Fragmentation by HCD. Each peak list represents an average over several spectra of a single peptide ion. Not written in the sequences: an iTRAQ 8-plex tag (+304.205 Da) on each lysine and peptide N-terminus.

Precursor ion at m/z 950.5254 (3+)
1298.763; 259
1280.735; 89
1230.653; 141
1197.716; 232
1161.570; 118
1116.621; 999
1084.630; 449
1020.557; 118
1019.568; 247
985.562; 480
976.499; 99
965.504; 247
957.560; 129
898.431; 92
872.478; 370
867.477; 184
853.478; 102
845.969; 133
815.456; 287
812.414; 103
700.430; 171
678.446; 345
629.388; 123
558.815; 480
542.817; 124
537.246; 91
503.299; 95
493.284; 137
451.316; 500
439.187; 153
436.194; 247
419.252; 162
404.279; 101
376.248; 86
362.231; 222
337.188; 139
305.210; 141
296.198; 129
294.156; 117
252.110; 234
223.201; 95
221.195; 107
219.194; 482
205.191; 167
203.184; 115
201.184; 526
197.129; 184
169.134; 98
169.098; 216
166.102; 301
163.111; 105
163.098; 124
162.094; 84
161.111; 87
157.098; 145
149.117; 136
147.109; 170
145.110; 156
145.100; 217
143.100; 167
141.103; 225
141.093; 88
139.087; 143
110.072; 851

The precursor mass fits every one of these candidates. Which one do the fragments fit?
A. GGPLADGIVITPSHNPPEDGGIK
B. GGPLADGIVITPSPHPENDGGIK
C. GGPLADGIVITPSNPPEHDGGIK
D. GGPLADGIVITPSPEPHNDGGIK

GGPLADGIVITPSHNPPEDGGIK, labeled A.

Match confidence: 99%
Annotated peaks: 110.072 is imm(H) | 252.110 is int HN | 305.210 is cleaved tag | 362.231 is b1 | 419.252 is b2 | 436.194 is int PSHN | 439.187 is int PPED | 451.316 is y1 | 558.815 is y8^2+ | 629.388 is b4 | 678.446 is y4 | 700.430 is b5 | 815.456 is b6 | 867.477 is b15^2+ | 872.478 is b7 | 957.560 is a8 | 985.562 is b8 | 1019.568 is y7 | 1020.557 is y7 isotope | 1084.630 is b9 | 1116.621 is y8 | 1197.716 is b10 | 1230.653 is y9 | 1298.763 is b11